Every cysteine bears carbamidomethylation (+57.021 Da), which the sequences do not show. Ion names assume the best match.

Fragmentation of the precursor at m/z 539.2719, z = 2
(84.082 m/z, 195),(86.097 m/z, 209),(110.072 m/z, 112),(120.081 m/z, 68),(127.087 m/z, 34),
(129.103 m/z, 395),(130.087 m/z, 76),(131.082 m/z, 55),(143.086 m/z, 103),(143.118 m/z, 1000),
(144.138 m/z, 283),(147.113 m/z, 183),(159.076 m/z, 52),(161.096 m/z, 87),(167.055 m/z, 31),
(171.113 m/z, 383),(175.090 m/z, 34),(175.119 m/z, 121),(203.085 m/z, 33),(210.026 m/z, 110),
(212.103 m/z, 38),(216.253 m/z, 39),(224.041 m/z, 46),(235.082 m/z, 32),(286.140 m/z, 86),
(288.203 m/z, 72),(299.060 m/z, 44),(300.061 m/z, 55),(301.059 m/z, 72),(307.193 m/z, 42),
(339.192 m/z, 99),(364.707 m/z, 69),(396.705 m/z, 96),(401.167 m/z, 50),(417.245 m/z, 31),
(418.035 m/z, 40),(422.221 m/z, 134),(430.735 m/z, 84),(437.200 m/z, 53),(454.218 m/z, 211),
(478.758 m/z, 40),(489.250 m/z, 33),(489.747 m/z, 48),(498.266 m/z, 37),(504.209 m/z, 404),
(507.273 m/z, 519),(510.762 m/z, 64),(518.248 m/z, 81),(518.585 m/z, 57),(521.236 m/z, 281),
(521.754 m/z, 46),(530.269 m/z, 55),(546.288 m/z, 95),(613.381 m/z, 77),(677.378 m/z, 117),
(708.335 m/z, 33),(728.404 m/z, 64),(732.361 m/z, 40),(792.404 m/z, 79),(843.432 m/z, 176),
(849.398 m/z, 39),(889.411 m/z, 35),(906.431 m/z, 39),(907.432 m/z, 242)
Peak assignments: 147.113 (y1 +K), 507.273 (y4 +RGM(ox)), 677.378 (y6 +GI), 339.192 (y6++), 792.404 (y7 +D), 396.705 (y7++), 907.432 (y8 +D), 454.218 (y8++), 510.762 (y9++ +L), 171.113 (b2 +GL), 286.140 (b3 +D), 401.167 (b4 +D), 129.103 (y1-H2O), 130.087 (y1-NH3), 613.381 (y6-CH4SO), 307.193 (y6-CH4SO++), 728.404 (y7-CH4SO), 364.707 (y7-CH4SO++), 843.432 (y8-CH4SO), 422.221 (y8-CH4SO++), 143.118 (a2), 530.269 (parent-H2O++), 84.082 (K-NH3 immonium), 86.097 (L/I immonium)
Peptide: GLDDGIRGM(ox)K
P(correct): 99%
Precursor error: +0.7 ppm
Species: Ectocarpus siliculosus
Order not fixed by the main ion series: G5-I6, R7-M9

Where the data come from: The biological source of the sample is Ectocarpus siliculosus. Recorded for this sample: strain: Ec32; material: histones from isolated nuclei; extract: acid-extracted histones, SDS-PAGE gel band, protease digest. The digest was prepared with trypsin. Mass spectrometer Q Exactive HF-X, fragmentation HCD.